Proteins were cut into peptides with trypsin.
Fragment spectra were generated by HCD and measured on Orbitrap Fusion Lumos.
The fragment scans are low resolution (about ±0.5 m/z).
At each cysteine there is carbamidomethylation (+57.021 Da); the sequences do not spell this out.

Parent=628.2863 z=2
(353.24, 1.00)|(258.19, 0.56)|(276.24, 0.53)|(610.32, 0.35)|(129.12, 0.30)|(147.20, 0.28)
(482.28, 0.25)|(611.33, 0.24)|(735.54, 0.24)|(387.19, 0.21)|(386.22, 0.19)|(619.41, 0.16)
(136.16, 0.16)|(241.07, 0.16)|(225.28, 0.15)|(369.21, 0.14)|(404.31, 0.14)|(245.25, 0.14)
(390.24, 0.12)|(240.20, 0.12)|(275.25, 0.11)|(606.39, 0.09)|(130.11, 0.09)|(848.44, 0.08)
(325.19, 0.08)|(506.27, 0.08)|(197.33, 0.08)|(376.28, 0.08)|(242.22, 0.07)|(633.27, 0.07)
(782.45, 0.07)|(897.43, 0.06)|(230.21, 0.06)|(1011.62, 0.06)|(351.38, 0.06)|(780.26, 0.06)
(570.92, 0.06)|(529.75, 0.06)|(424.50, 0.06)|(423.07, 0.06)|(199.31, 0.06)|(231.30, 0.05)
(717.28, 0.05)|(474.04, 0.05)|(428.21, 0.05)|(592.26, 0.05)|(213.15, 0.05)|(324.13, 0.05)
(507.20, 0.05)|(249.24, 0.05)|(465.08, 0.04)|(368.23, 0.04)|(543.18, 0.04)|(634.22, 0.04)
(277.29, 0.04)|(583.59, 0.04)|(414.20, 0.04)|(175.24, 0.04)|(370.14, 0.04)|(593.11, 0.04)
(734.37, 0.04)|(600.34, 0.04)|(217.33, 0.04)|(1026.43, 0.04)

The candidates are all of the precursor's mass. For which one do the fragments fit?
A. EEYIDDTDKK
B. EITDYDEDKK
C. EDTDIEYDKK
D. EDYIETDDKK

Answer: D
b and y ions that find a matching peak: 4 for A, 5 for B, 6 for C and 11 for D.

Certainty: 0.98
Labelled peaks: y1-H2O = 129.12 | Y immonium = 136.16 | y1 = 147.20 | b2 = 245.25 | y2-NH3 = 258.19 | y2 = 275.25 | y6²⁺ = 368.23 | y3 or b3-H2O = 390.24 | y5 = 606.39 | p-H2O²⁺ = 619.41 | y6 = 735.54 | y7 or b7-H2O = 848.44 | y8 = 1011.62